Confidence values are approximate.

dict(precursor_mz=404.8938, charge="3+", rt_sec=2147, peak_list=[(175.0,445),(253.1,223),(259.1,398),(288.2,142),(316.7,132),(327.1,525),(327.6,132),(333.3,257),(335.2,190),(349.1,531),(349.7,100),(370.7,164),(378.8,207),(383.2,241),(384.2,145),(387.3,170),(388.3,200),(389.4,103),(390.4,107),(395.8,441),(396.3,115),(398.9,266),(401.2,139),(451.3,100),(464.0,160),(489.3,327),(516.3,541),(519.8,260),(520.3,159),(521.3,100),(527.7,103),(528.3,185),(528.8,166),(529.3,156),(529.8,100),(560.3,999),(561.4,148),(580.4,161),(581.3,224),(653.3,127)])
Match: [TMTpro]-LAAHDPER [0.99]
Formula: C46[13C]7H86N14[15N]2O16
Mass error: +1.0 ppm
Explained intensity: 43%
Bonds covered: 5 of 7
Protein match: 4-carboxymuconolactone decarboxylase (KY5_7039c, A0A291QKK3)
Protein's organism: Streptomyces formicae
Residues whose order the peaks leave open: L1-A2, P6-E7
Peak annotations: b3 = 560.3, y4 = 516.3, b4 2+ = 349.1, y5 2+ = 327.1, y1 = 175.0, b2 = 489.3, b7 2+ = 519.8, b3 isotope = 561.4, y3 = 401.2, y5 = 653.3

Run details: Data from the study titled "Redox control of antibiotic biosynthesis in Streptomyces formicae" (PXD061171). The sample originates from Streptomyces formicae. Experimental condition: material: whole-cell biomass; medium: SFM agar; time: 5 days growth. Digestion protease: trypsin. Precursors were fragmented using CID; instrument: Orbitrap Eclipse. Fragment tolerance: 0.5 m/z.